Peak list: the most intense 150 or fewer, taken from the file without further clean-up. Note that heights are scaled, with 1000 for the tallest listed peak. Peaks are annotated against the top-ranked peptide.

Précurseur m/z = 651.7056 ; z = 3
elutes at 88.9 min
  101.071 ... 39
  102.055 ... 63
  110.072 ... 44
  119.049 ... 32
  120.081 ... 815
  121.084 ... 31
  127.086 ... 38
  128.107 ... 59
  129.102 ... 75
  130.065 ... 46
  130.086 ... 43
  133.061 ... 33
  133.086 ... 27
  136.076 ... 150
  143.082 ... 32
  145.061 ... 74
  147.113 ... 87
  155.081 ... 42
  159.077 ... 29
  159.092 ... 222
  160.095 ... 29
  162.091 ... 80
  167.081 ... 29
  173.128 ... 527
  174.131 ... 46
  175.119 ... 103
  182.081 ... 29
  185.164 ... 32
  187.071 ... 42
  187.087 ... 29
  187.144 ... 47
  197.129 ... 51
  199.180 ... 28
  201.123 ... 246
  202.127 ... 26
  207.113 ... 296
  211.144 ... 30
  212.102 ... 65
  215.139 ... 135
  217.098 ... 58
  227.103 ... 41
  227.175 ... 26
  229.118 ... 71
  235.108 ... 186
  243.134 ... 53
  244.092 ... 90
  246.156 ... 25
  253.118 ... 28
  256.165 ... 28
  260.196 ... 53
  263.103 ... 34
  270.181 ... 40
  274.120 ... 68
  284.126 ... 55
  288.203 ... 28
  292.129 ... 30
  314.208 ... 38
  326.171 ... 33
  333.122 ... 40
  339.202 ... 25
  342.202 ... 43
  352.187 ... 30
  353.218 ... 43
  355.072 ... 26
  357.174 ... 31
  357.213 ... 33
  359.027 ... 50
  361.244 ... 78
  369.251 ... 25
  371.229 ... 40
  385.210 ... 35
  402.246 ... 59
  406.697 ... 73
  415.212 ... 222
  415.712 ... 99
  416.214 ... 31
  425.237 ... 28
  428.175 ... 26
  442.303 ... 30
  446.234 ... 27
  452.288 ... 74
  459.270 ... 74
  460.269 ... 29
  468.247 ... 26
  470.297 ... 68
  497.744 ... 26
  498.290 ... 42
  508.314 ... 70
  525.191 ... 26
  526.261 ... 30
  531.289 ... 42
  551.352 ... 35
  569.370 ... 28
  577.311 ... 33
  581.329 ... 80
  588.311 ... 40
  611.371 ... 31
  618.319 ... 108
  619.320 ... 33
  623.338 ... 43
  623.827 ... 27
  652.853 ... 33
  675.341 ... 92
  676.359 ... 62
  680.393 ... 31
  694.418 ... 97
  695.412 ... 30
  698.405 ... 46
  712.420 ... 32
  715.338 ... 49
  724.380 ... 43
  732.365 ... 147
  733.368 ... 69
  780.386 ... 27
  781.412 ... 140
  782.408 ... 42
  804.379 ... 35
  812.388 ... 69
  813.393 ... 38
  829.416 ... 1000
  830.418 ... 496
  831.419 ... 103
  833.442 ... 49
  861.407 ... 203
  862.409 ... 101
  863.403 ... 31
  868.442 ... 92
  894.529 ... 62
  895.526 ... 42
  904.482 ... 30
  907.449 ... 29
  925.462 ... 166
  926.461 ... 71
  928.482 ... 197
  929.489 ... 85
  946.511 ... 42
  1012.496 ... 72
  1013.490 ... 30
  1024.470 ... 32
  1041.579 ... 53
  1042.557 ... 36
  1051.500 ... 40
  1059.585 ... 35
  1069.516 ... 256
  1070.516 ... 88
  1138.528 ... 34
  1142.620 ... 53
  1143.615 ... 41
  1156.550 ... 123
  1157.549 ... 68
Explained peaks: 102.055 [Imm-E], 173.128 [a(2)], 174.131 [a(2) iso1], 175.119 [y(1)], 201.123 [b(2)], 202.127 [b(2) iso1], 256.165 [internal GVV], 270.181 [internal IGV], 288.203 [y(2)], 314.208 [b(3)], 342.202 [internal VEL], 353.218 [b(4)-18], 369.251 [internal IGVV], 371.229 [b(4)], 385.210 [internal GVVE], 402.246 [y(3)], 406.697 [y(7)-17^2+], 415.212 [y(7)^2+], 415.712 [y(7)^2+ iso1], 416.214 [y(7)^2+ iso2], 428.175 [internal PNSE], 442.303 [a(5)], 452.288 [b(5)-18], 470.297 [b(5)], 531.289 [y(4)], 551.352 [b(6)-18], 569.370 [b(6)], 618.319 [y(5)], 619.320 [y(5) iso1], 680.393 [b(7)-18], 698.405 [b(7)], 715.338 [y(6)-17], 732.365 [y(6)], 733.368 [y(6) iso1], 812.388 [y(7)-17], 813.393 [y(7)-17 iso1], 829.416 [y(7)], 830.418 [y(7) iso1], 831.419 [y(7) iso2], 894.529 [b(9)-18], 895.526 [b(9)-18 iso1], 928.482 [y(8)], 929.489 [y(8) iso1], 1041.579 [y(9)], 1142.620 [y(10)], 1143.615 [y(10) iso1]
Candidate: SIIGVVELTIVPNSENLR [0.99]
Calculated monoisotopic mass: 1952.0942 Da
Mass error: +0.4 ppm
Matched intensity: 41%
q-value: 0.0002
Residues the ladder does not order: S1-I2

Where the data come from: Taxon: Drosophila melanogaster. Cleaved with trypsin. Fragment spectra were generated by HCD and measured on Q Exactive.